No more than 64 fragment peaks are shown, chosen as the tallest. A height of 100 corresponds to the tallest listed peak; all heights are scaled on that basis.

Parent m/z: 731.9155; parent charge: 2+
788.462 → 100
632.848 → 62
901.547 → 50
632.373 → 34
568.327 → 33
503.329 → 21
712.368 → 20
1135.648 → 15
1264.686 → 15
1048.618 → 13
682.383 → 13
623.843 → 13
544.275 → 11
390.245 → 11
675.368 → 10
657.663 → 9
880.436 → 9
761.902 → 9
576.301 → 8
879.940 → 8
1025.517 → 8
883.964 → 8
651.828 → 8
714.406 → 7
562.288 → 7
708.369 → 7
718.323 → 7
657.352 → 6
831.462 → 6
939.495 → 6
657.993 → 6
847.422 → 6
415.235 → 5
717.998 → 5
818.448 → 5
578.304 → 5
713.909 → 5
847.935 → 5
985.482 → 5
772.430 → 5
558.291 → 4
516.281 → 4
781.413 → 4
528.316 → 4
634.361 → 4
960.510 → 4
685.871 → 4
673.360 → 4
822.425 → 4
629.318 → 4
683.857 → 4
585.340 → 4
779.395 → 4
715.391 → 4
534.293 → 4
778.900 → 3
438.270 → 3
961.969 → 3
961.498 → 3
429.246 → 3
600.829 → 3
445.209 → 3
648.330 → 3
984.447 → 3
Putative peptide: VVESFLGVELSKR
Certainty: 0.99
PTMs: none; Chemical formula: C66H111N17O20; Precursor mass error: -1.8 ppm; Matched intensity: 63%; Backbone bonds with an ion: 9 of 12; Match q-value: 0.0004; Order not fixed by the main ion series: G7-V8, S11-R13
Fragment assignments:
ion	m/z
y7	788.462
y11^2	632.848
y8	901.547
y5	632.373
y10^2	568.327
y4	503.329
y10	1135.648
y11	1264.686
y9	1048.618
y12^2	682.383
y11-H2O^2	623.843
b5-H2O	544.275
y3	390.245
b6	675.368
b5	562.288
b8	831.462
b9	960.510
a5	534.293

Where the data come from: Sample conditions: organism: acid mine drainage microbial community; material: biofilm; time: time point 0; setting: laboratory bioreactor, 40 °C, aerobic. Protease used: trypsin. Data were collected with CID fragmentation on LTQ Orbitrap Velos.